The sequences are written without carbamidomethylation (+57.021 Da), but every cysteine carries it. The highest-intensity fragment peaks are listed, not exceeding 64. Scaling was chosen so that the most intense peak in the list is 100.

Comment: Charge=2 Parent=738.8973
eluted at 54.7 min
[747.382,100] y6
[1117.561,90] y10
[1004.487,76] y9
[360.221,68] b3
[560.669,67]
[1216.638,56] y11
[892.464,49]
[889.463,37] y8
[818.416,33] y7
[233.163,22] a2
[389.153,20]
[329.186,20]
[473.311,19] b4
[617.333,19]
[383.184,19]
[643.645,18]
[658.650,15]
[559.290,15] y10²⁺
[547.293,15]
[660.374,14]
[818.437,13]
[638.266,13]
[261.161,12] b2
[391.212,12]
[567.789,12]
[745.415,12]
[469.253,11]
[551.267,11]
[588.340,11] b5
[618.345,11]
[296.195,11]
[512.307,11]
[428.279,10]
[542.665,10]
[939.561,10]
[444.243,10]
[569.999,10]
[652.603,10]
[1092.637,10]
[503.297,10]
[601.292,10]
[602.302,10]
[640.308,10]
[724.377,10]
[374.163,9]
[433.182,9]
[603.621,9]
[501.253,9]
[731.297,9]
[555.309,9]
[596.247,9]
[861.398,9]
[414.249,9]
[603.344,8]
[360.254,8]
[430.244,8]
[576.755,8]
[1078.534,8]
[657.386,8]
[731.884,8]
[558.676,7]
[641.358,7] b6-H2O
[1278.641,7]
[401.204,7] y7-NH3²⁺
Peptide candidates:
#1 FLVIDAAMNDLVR (0.99)
PTMs: none | Molecular formula: C66H109N17O19S | Calculated mass: 1475.7806 Da | Precursor error: -0.4 ppm | Explained intensity: 46% | Bond coverage: 6 of 12 | Protein: Diaminopimelate decarboxylase (lysA, A0A0H3C9G7) | Residues: 305-317 | Taxon: Caulobacter vibrioides | Precursor neutral mass: 1475.780 Da

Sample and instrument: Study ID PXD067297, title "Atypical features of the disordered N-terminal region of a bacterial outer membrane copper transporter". The origin of the sample is Caulobacter vibrioides NA1000. Recorded for this sample: strain: NA1000; medium: PYE. Peptides were generated by digestion with trypsin. The instrument was timsTOF Pro.